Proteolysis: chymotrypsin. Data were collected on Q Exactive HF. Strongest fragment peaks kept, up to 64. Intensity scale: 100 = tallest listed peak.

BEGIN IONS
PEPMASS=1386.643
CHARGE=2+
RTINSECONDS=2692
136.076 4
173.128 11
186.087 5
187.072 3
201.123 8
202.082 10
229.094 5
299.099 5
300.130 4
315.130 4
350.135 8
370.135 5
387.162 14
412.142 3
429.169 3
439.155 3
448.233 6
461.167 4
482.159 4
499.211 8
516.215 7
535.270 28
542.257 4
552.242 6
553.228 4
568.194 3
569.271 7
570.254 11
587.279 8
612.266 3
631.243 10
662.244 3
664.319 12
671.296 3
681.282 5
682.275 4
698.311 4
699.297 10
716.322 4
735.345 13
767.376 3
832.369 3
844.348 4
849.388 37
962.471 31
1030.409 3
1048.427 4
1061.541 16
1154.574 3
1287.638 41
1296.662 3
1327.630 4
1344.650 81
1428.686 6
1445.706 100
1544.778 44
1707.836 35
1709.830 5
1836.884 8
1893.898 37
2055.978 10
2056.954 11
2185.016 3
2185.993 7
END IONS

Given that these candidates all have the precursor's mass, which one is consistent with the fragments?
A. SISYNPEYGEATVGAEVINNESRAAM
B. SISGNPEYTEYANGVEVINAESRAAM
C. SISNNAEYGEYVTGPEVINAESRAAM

Result: C, SISNNAEYGEYVTGPEVINAESRAAM.

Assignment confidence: high
Ion assignments:
448.23 → y4+
535.27 → y5+
735.35 → y7+
849.39 → y8+
962.47 → y9+
1061.54 → y10+
1287.64 → y12+
1344.65 → y13+
1445.71 → y14+
1544.78 → y15+
1707.84 → y16+
1836.88 → y17+
1893.90 → y18+
2056.95 → y19+
2185.99 → y20+
201.12 → b2+
587.28 → b6+
716.32 → b7+
832.37 → y8-NH3+
1327.63 → y13-NH3+
1428.69 → y14-NH3+
499.21 → b5-NH3+
569.27 → b6-H2O+
570.25 → b6-NH3+
698.31 → b7-H2O+
699.30 → b7-NH3+
1048.43 → b10-NH3+
173.13 → a2+
186.09 → int(NA)
187.07 → int(GE)
202.08 → int(SN)
229.09 → int(NN)
300.13 → int(NNA)
315.13 → int(NAE)
350.14 → int(EYG)
387.16 → int(SNNA)
136.08 → immonium Y